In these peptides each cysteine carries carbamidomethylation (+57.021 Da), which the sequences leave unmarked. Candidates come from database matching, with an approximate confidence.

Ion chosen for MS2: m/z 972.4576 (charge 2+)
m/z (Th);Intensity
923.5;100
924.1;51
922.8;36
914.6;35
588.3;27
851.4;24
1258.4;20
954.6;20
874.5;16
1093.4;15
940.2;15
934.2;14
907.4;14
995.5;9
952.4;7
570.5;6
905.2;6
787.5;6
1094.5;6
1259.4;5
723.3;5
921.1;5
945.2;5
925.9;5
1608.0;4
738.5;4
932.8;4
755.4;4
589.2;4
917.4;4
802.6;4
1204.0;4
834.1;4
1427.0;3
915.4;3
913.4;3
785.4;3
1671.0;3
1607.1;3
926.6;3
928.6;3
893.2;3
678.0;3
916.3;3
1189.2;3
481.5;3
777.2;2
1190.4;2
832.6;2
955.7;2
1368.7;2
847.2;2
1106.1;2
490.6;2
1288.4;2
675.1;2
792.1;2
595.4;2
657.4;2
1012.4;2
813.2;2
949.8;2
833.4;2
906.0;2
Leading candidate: LEQHSQQPQLS[Phospho]PATSGR (85%)
Elemental formula: C77H127N26O31P; Calculated mass: 1942.8898 Da; Error: +5.6 ppm; Share of listed intensity explained: 37%; Bonds covered: 5 of 16; Residues whose order the peaks leave open: L1-Q3, H4-Q6, P8-L10, P12-R17
Annotation: y6 (588.3); y7 +S[Phospho] (755.4); y10 +PQL (1093.4); y14^2 (787.5); b6 (723.3); b7 +Q (851.4); y6-H2O (570.5); y7-H3PO4 (657.4); y10-H3PO4 (995.5); b7-H2O (833.4); prec-H3PO4^2 (923.5); y6 M+1 (589.2); y10 M+1 (1094.5)

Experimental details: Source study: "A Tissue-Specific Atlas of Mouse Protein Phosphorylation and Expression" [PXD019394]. Sample species: Mus musculus. The sample: run type: fraction series; material: testis; extract: phosphopeptides, SCX-IMAC enrichment; fraction: 9. Enzyme used for proteolysis: trypsin. The fragmentation method was CID, and the measurements were made on LTQ Orbitrap. Fragment tolerance: 0.5 m/z.